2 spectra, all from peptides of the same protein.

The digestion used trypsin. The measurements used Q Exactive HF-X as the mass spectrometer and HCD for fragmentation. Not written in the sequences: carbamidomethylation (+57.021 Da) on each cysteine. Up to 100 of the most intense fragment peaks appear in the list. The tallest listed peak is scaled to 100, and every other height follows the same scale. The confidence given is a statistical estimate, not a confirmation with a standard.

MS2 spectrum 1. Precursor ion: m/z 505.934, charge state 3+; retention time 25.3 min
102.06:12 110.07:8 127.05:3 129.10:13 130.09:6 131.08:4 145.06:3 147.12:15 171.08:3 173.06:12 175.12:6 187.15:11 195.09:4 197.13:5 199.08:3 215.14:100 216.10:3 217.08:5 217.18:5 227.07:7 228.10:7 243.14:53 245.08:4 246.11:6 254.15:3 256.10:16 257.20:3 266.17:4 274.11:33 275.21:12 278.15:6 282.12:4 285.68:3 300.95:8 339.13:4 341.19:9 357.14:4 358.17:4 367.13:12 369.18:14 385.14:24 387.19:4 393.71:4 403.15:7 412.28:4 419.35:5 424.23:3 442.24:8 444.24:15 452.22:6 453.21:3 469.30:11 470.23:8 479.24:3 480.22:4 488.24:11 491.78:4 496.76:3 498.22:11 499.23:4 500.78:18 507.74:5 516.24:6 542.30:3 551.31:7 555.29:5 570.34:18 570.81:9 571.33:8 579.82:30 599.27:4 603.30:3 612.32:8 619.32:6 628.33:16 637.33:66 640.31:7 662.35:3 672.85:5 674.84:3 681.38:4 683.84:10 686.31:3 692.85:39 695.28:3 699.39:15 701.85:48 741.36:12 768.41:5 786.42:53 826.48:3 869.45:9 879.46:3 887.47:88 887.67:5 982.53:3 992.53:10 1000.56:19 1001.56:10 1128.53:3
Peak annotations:
| m/z | ion |
|---|---|
| 147.12 | y1 +K |
| 275.21 | y2 +K |
| 412.28 | y3 +H |
| 469.30 | y4 +G |
| 570.34 | y5 +T |
| 285.68 | y5^2+ |
| 699.39 | y6 +E |
| 786.42 | y7 +S |
| 393.71 | y7^2+ |
| 887.47 | y8 +T |
| 444.24 | y8^2+ |
| 1000.56 | y9 +I |
| 500.78 | y9^2+ |
| 551.31 | y10^2+ +T |
| 579.82 | y11^2+ +G |
| 637.33 | y12^2+ +N(+0.98) |
| 701.85 | y13^2+ +E |
| 243.14 | b2 +IE |
| 358.17 | b3 +N(+0.98) |
| 516.24 | b5 +GT |
| 129.10 | y1-H2O |
| 130.09 | y1-NH3 |
| 257.20 | y2-H2O |
| 681.38 | y6-H2O |
| 341.19 | y6-H2O^2+ |
| 768.41 | y7-H2O |
| 869.45 | y8-H2O |
| 491.78 | y9-H2O^2+ |
| 542.30 | y10-H2O^2+ |
| 570.81 | y11-H2O^2+ |
| 628.33 | y12-H2O^2+ |
| 692.85 | y13-H2O^2+ |
| 498.22 | b5-H2O |
| 215.14 | a2 |
| 488.24 | a5 |
| 145.06 | int(N(+0.98)G-CO) |
| 173.06 | int(N(+0.98)G) |
| 195.09 | int(GH) |
| 199.08 | int(SE-H2O) |
| 217.08 | int(SE) |
| 227.07 | int(EN(+0.98)-H2O) |
| 245.08 | int(EN(+0.98)) |
| 256.10 | int(N(+0.98)GT-H2O) |
| 266.17 | int(HK) |
| 274.11 | int(N(+0.98)GT) |
| 387.19 | int(N(+0.98)GTI) |
| 403.15 | int(EN(+0.98)GT) |
| 424.23 | int(TGHK) |
| 102.06 | imm(E) |
| 110.07 | imm(H) |
Proposed sequence: IEN(+0.98)GTITSETGHKK
Confidence: 0.99

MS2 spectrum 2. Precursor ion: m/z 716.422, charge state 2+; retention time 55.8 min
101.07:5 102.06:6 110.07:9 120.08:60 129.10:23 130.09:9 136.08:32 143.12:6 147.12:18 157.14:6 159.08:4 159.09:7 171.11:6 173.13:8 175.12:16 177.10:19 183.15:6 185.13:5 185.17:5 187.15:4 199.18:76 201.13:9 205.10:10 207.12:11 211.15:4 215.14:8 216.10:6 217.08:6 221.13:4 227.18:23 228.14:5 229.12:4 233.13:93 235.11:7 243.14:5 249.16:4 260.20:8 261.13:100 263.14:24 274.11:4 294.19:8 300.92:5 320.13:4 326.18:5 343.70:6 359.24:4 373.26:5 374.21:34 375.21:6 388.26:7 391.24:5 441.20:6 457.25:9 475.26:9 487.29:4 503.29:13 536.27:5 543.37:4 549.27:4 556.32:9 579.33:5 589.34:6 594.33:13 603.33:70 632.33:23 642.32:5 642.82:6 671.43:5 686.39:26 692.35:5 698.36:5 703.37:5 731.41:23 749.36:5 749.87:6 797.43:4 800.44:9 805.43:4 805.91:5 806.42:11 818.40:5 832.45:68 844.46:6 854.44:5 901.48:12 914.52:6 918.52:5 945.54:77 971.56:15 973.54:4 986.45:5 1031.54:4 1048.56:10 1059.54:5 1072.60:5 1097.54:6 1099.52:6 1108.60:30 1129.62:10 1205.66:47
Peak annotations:
| m/z | ion |
|---|---|
| 147.12 | y1 +K |
| 260.20 | y2 +L |
| 388.26 | y3 +Q |
| 503.29 | y4 +D |
| 632.33 | y5 +E |
| 731.41 | y6 +V |
| 832.45 | y7 +T |
| 945.54 | y8 +L |
| 1108.60 | y9 +Y |
| 1205.66 | y10 +P |
| 603.33 | y10^2+ |
| 227.18 | b2 +LI |
| 487.29 | b4 +PY |
| 129.10 | y1-H2O |
| 130.09 | y1-NH3 |
| 594.33 | y10-H2O^2+ |
| 199.18 | a2 |
| 374.21 | int(IPY) |
| 475.26 | int(PYLT) |
| 101.07 | imm(Q) |
| 102.06 | imm(E) |
| 136.08 | imm(Y) |
Proposed sequence: LIPYLTVEDQLK
Confidence: 0.99

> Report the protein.
ABC transporter ATP-binding protein (BTBSAS_10224, A0A1D2KCC4, Brochothrix thermosphacta).

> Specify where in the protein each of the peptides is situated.
LIPYLTVEDQLK (97-108), IENGTITSETGHKK (214-227).

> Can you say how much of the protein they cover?
covered=26; length=230 residues; coverage=11%